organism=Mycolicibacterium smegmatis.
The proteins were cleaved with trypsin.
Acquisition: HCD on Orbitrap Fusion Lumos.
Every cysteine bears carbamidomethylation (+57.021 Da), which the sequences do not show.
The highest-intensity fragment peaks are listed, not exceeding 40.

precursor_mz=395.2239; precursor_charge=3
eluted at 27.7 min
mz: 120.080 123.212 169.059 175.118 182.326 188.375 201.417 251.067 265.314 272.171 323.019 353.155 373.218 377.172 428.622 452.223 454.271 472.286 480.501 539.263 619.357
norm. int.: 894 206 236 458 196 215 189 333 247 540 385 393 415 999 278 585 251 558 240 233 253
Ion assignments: {"175.12": "y(1) +R", "272.17": "y(2) +P", "373.22": "y(3) +T", "472.29": "y(4) +V", "619.36": "y(5) +F", "353.16": "b(4)", "452.22": "b(5) +V", "454.27": "y(4)-H2O", "120.08": "imm F"}
Sequence: SGHAVLFVTPR
Estimated probability: 99%
Modifications: none | Chemical formula: C54H86N16O14 | Intensity explained: 54% | Bond coverage: 7 of 10 | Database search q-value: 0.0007 | Protein match: ATP-dependent RNA helicase DeaD (deaD, A0R2A4) | Location: 357-367 | Residues whose order the peaks leave open: S1-A4